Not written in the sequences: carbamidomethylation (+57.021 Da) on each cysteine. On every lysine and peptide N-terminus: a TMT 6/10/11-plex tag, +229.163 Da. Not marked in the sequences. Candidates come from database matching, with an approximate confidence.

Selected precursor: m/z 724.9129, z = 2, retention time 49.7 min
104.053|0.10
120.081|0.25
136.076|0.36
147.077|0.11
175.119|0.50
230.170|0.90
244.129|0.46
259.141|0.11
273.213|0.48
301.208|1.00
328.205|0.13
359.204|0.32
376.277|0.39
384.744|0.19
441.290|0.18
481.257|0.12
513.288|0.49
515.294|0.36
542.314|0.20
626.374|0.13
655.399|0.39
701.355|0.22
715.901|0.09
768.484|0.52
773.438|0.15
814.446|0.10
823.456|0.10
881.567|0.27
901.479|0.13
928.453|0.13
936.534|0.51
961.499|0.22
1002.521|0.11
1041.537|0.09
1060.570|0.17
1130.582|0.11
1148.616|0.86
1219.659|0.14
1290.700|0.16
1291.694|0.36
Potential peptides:
- APDIFMGVLTR, secure, 99%
PTMs: only the fixed ones; Molecular formula: C63[13C]4H110N15[15N]O17S; Mass error: +3.6 ppm; Cleavages seen: 7 of 10; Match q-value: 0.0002; Measured neutral mass: 1447.811 Da; Residues the ladder does not order: P2-D3, M6-G7, L9-T10
Peak assignments: y(1) at 175.119, y(7) at 823.456, y(8) at 936.534, y(10) at 1148.616, b(1) at 301.208, b(3) at 513.288, b(4) at 626.374, b(5) at 773.438, b(7) at 961.499, b(8) at 1060.570, y(2)-NH3 at 259.141, a(1) at 273.213, precursor-H2O^2 at 715.901, Imm-M at 104.053, Imm-F at 120.081, intact tag at 230.170

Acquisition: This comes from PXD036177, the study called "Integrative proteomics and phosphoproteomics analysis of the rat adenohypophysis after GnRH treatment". The sample comes from Rattus norvegicus. Enzyme used for proteolysis: trypsin. Acquired on Q Exactive HF with HCD.